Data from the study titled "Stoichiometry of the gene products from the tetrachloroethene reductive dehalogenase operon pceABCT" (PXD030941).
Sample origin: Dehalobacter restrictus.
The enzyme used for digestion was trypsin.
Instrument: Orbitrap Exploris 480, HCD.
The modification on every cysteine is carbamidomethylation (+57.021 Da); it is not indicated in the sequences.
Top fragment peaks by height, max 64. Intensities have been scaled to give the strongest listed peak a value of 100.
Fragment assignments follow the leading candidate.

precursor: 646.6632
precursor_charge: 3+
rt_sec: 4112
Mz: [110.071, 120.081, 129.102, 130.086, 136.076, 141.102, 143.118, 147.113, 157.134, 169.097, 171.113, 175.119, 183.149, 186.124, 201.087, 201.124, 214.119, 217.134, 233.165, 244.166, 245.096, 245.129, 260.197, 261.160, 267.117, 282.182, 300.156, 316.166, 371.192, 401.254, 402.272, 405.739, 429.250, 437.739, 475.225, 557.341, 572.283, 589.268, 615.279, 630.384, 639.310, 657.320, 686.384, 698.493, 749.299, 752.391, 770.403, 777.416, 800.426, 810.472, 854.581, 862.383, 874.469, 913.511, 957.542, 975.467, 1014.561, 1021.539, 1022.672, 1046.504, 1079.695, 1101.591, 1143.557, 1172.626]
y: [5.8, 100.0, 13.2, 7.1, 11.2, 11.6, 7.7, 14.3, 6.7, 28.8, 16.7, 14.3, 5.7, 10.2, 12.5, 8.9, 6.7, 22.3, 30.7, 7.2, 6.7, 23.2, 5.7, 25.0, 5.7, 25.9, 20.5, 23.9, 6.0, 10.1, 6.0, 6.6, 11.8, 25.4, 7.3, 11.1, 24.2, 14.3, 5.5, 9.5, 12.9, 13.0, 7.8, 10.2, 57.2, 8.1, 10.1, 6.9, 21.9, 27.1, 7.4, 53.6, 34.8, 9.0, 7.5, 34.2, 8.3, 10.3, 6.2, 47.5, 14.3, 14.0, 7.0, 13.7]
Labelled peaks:
147.113	y1
260.197	y2
402.272	y4
630.384	y6
777.416	y7
874.469	y8
437.739	y8(2+)
1021.539	y9
171.113	b2
300.156	b3
657.320	b8
770.403	b9
129.102	y1-H2O
130.086	y1-NH3
810.472	y8-CH4SO
405.739	y8-CH4SO(2+)
957.542	y9-CH4SO
639.310	b8-H2O
752.391	b9-H2O
1046.504	b11-H2O
1143.557	b12-H2O
143.118	a2
371.192	int. VEAA
615.279	int. PM(+15.99)VEAA
120.081	Imm-F
Plausible peptides:
  LGEGTGAALM(+15.99)FPM(+15.99)VEAALK (confidence 0.99)
Mods: oxidation on M10 and oxidation on M13; Elemental formula: C85H140N20O27S2; Intensity explained: 41%; Backbone bonds with an ion: 11 of 18; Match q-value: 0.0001; Protein: Nicotinate-nucleotide--dimethylbenzimidazole phosphoribosyltransferase (cobT, A0A857DIK5); Species: Dehalobacter restrictus; Neutral mass: 1936.968 Da; Order taken from the database: L1-G2, G4-A8, V14-E15
Apparently also in the isolation window: NVGPAGVVVVIIR [z=2] - y1 175.119, b2 214.119, y6 698.493, y8 854.581, y10 1022.672, y11 1079.695